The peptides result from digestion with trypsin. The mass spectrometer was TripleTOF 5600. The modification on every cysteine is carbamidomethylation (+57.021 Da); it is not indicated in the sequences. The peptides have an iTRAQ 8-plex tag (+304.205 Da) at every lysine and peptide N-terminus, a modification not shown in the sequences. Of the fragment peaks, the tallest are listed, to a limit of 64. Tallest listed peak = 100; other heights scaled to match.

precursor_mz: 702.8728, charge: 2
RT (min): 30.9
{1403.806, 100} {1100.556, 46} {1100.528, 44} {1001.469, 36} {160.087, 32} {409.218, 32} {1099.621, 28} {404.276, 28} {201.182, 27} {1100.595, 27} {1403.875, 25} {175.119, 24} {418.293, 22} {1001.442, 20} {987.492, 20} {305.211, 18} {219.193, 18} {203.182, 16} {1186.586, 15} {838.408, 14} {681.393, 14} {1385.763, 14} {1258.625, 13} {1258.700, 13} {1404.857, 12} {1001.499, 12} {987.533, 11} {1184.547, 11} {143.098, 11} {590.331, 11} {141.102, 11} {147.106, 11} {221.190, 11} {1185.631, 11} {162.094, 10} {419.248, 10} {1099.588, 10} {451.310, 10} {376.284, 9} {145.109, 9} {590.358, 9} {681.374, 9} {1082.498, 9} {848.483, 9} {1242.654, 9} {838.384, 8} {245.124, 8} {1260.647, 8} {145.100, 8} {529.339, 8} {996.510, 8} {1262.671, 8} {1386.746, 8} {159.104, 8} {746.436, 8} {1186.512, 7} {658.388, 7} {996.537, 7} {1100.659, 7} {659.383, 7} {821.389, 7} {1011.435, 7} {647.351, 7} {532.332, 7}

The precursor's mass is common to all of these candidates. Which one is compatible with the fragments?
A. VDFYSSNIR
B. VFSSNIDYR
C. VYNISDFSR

C
Number of matched b and y ions: 3 for A, 3 for B and 7 for C.

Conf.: highly likely, 95%
Peak annotations: y1 (175.119) | y2-NH3 (245.124) | whole tag (305.211) | a1 (376.284) | b1 (404.276) | y3 (409.218) | b3 (681.393) | y7-NH3 (821.389) | y7 (838.408) | b6 (996.537) | y8 (1001.469)